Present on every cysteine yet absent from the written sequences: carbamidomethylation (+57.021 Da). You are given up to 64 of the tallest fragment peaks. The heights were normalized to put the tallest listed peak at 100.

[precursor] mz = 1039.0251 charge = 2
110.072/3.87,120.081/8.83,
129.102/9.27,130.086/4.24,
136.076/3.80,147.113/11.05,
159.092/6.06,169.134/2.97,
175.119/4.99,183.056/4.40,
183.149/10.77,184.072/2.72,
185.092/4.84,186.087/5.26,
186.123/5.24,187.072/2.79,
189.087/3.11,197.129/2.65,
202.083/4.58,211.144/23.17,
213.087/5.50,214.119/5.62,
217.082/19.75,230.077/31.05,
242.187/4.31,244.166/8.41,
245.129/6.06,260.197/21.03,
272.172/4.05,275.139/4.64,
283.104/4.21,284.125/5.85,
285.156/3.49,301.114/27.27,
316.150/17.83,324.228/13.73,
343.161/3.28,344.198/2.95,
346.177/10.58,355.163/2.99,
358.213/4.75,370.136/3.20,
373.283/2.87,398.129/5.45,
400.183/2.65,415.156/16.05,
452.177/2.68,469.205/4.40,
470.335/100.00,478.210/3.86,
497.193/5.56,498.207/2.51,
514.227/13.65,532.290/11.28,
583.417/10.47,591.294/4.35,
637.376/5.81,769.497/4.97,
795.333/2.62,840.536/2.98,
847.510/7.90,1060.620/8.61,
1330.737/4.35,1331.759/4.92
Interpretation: NDANVETCIGYAWIPLLK
Match probability: 0.99
Mods: only the fixed ones; Formula: C94H145N23O28S; Calculated mass: 2076.0350 Da; Precursor error: +0.3 ppm; Share of listed intensity explained: 66%; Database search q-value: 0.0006; Measured neutral mass: 2076.036 Da
Peaks accounted for: y4 = 470.34; b2 = 230.08; b3 = 301.11; int. IP = 211.14; y2 = 260.20; b4 = 415.16; int. IPL = 324.23; b5 = 514.23; y1 = 147.11; int. IP-CO = 183.15; y5 = 583.42; y1-H2O = 129.10; y9 = 1060.62; immonium W = 159.09; int. NV = 214.12; b4-NH3 = 398.13; int. AN = 186.09; int. NV-CO = 186.12; y6 = 769.50; a2 = 202.08; y2-H2O = 242.19; y1-NH3 = 130.09; b3-H2O = 283.10; int. GYAW = 478.21; immonium Y = 136.08; int. ANV = 285.16; int. NVE = 343.16; y7 = 840.54; y3 = 373.28; int. DA = 187.07; int. DANV = 400.18

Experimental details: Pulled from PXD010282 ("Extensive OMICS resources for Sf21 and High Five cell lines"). The study covers Spodoptera frugiperda and Trichoplusia ni. Proteins were digested with trypsin. Fragment m/z values are singly charged equivalents where a charge could be assigned, and as recorded otherwise.